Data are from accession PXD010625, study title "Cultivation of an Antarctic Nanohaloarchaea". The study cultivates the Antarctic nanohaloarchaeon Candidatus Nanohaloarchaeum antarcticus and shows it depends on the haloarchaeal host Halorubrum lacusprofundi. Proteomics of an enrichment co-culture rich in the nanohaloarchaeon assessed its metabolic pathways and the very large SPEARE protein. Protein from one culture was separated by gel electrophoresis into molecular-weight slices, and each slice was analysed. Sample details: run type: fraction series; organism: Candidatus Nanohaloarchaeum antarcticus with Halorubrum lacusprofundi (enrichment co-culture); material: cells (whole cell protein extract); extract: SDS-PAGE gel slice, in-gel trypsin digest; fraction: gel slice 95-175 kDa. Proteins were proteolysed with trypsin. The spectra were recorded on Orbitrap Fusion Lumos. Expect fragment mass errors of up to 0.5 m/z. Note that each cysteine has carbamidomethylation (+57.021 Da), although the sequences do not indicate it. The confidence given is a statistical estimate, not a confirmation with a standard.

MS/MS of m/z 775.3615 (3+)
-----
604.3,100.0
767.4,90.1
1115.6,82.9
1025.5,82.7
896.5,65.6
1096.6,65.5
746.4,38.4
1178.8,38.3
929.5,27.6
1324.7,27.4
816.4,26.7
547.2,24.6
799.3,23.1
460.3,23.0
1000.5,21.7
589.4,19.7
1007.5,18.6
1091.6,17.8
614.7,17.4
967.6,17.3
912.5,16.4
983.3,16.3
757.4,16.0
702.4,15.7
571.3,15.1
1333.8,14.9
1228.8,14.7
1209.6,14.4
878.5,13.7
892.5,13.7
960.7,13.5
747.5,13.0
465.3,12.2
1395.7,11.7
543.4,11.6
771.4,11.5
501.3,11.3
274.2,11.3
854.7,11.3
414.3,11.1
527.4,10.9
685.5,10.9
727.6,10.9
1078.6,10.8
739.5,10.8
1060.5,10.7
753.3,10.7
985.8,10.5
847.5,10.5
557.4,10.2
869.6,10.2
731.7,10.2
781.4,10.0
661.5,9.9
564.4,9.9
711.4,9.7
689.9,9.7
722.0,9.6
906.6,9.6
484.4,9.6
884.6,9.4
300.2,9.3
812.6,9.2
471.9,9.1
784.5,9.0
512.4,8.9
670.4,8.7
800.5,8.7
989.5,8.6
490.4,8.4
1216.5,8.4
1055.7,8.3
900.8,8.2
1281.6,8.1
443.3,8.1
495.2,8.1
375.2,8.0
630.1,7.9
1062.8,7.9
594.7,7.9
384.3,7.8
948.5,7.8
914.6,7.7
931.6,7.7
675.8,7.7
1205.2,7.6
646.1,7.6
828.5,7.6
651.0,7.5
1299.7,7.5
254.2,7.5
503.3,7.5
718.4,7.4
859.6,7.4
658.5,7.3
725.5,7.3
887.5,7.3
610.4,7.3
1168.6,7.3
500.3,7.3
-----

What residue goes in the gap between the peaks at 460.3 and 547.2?
The peaks are 86.9 apart, matching serine (S) with residue mass 87.0.

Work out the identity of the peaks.
y2 = 274.2; b4 = 375.2; y7++ = 384.3; y4 = 460.3; y5 = 547.2; b6 = 589.4; y6 = 604.3; b7 = 702.4; y7 = 767.4; b8 = 816.4; y16-H2O++ = 859.6; y8-H2O = 878.5; y8 = 896.5; b9 = 929.5; b10 = 1000.5; y9-H2O = 1007.5; y9 = 1025.5; y10 = 1096.6; b11 = 1115.6; y11 = 1209.6; b12 = 1228.8; b13-H2O = 1281.6; b13 = 1299.7; y12 = 1324.7; y13 = 1395.7

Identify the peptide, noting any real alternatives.
MGADDVLNLADLAEEYGSGEVR [99%]

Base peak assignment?
The ion at m/z 604.3 is y6, corresponding to the last 6 residues (GSGEVR), charge 1+.

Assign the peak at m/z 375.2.
The peak at m/z 375.2 is assigned to b4, which represents the first 4 residues (MGAD), charge 1+.

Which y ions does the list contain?
y2, y4, y5, y6, y7, y8, y9, y10, y11, y12 and y13.

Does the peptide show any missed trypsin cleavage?
None were missed.